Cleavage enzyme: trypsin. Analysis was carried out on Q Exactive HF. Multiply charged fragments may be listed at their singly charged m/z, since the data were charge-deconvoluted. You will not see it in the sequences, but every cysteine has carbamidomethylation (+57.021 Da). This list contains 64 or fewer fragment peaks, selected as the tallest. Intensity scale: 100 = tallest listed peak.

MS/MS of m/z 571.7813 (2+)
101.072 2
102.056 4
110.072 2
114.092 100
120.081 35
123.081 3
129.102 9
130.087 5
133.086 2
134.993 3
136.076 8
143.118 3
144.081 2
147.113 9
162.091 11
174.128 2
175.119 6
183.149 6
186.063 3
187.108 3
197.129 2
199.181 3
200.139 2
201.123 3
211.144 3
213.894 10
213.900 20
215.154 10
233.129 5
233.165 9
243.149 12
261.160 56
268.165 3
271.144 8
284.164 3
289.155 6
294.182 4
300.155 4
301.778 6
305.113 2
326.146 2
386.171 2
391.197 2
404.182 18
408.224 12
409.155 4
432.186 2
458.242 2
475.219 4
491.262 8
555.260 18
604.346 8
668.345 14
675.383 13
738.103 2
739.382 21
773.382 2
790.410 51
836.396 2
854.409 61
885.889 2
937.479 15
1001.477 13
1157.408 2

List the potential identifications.
1) [+42.0106]-VFDAIM[+15.9949]NFK: 85%
2) none of these: 15%

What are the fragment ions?
a1 = 114.092 | F immonium = 120.081 | y1-H2O = 129.102 | y1-NH3 = 130.087 | y1 = 147.113 | a2 = 261.160 | b2-H2O = 271.144 | b2 = 289.155 | y2 = 294.182 | internal DAI = 300.155 | b3-H2O = 386.171 | y3-NH3 = 391.197 | b3 = 404.182 | y3 = 408.224 | internal M[+15.9949]NF = 409.155 | b4 = 475.219 | y4-CH4SO = 491.262 | y4 = 555.260 | y5-CH4SO = 604.346 | y5 = 668.345 | y6-CH4SO = 675.383 | y6 = 739.382 | y7-CH4SO = 790.410 | y7-H2O = 836.396 | y7 = 854.409 | y8-CH4SO = 937.479 | y8 = 1001.477

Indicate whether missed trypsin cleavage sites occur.
No site was missed.